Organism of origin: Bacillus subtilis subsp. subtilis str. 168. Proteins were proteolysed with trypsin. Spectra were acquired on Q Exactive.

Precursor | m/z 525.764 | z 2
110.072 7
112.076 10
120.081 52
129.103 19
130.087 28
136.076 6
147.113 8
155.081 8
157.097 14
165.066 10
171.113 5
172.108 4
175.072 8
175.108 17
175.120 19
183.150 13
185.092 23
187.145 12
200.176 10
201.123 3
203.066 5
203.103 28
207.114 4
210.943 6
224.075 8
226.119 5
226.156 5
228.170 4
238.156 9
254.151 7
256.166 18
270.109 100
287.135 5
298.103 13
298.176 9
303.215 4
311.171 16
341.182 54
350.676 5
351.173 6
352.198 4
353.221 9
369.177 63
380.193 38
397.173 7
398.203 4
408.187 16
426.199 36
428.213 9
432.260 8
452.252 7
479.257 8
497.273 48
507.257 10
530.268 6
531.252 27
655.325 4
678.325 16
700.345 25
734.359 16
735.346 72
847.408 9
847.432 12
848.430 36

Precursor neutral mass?
The m/z less the proton mass (1.00728), all multiplied by 2, is 1049.513 Da.

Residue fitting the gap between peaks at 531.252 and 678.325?
Gap of 147.073 observed, consistent with residue mass 147.068 for phenylalanine (F).

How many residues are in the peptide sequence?
Number of residues: 10.

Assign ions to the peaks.
y1 at 175.120 | y5 at 531.252 | y6 at 678.325 | y7 at 735.346 | y8 at 848.430 | b2 at 203.103 | b2-H2O at 185.092 | b3-H2O at 298.176 | a2 at 175.108 | imm. F at 120.081

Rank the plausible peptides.
TTIGFGSPN(deam)R [fairly high]

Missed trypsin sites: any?
None present.

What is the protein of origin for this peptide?
Transketolase (tkt, P45694), residues 246 to 255.